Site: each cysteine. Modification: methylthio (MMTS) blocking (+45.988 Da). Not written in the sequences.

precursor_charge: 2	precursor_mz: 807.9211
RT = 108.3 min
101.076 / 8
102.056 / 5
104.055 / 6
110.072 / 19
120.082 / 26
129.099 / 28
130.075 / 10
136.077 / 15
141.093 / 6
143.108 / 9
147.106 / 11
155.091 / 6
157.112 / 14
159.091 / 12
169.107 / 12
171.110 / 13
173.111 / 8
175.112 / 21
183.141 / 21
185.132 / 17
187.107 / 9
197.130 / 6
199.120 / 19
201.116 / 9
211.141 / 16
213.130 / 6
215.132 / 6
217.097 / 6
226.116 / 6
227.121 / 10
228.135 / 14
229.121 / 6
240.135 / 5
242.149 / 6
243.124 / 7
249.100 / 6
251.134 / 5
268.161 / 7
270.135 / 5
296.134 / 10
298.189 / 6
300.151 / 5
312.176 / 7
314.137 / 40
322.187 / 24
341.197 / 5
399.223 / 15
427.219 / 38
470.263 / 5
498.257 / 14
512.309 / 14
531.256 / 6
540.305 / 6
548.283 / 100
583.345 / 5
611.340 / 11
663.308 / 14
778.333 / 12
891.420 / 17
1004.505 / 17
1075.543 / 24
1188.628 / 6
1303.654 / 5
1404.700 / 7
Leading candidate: LPTDIALLDDPEFR, 99%
Modifications: none
Molecular formula: C73H115N17O24
Precursor mass error: -1.5 ppm
Intensity explained: 49%
Measured neutral mass: 1613.828 Da
Order not fixed by the main ion series: L1-P2, P11-E12, F13-R14
Peak annotations: 102.056: E immonium, 120.082: F immonium, 314.137: internal PTD, 322.187: y2, 399.223: a4, 427.219: b4, 498.257: internal PTDIA, 512.309: a5, 531.256: y4-NH3, 540.305: b5, 548.283: y4, 583.345: a6, 611.340: b6, 663.308: y5, 778.333: y6, 891.420: y7, 1004.505: y8, 1075.543: y9, 1188.628: y10, 1303.654: y11, 1404.700: y12

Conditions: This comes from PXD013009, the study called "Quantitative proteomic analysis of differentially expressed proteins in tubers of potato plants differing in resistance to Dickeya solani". The sample material stems from Solanum tuberosum. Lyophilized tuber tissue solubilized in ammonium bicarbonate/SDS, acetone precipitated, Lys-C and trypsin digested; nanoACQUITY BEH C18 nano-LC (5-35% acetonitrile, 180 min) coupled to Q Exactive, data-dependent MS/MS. Sample conditions: material: tuber tissue. Digestion: trypsin. What were the spectra measured on? Q Exactive.